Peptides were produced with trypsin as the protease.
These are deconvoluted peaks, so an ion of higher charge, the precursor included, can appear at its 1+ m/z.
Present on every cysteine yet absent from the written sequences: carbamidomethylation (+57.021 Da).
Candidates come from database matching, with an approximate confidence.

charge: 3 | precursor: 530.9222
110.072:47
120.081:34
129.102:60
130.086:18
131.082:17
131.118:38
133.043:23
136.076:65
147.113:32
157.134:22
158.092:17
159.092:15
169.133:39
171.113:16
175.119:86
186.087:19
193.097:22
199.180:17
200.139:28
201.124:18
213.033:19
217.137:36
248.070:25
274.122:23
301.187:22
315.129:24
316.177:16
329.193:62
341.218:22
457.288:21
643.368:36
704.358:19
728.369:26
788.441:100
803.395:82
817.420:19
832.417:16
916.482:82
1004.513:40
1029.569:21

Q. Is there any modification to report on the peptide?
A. Modifications to report: none.

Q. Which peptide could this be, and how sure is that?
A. {"SCENAIICWKPGR": "near certain, 99%"}

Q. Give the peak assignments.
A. y(1) = 175.119 | y(3) = 329.193 | y(4) = 457.288 | y(5) = 643.368 | y(6) = 803.395 | y(7) = 916.482 | y(8) = 1029.569 | b(2) = 248.070 | y(1)-17 = 158.092 | internal-ENA = 315.129 | imm. C(cam) = 133.043 | imm. W = 159.092

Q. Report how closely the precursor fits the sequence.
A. The mass error is +0.3 ppm, as the calculated m/z is 530.9220.

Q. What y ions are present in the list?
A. y1, y3, y4, y5, y6, y7 and y8.